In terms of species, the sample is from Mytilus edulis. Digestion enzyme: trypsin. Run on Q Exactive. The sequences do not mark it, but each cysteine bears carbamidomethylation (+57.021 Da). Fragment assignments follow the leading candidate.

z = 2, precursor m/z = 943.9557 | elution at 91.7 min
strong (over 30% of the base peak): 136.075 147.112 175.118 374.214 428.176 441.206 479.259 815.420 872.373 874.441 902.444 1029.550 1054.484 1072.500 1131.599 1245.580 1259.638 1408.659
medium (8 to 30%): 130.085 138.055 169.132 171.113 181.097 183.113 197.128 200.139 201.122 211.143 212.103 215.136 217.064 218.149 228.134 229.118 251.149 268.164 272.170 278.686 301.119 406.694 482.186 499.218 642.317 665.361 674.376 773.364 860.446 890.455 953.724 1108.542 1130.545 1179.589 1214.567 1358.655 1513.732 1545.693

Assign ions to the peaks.
ion	m/z
y1-NH3	130.085
imm(Y)	136.075
y1	147.112
int. AV	171.113
y2-H2O	200.139
a2	201.122
y2	218.149
b2	229.118
int. LH	251.149
int. PTND	428.176
b4	479.259
b5	642.317
y14(2+)	773.364
y8	815.420
b7	872.373
y9	902.444
b9-H2O	1054.484
b9	1072.500
y11	1130.545
y12	1245.580
y13	1408.659
y14	1545.693

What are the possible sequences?
1. DILHYDDLSPTNDAVAK [0.99]

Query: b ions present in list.
b2, b4, b5, b7 and b9.

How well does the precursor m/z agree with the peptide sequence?
By calculation the m/z is 943.9602, which means an error of -4.7 ppm.

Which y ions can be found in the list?
y1, y2, y8, y9, y11, y12, y13 and y14.

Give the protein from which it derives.
Uncharacterized protein (MEDL_33274, A0A8S3SI03), residues 122 to 138.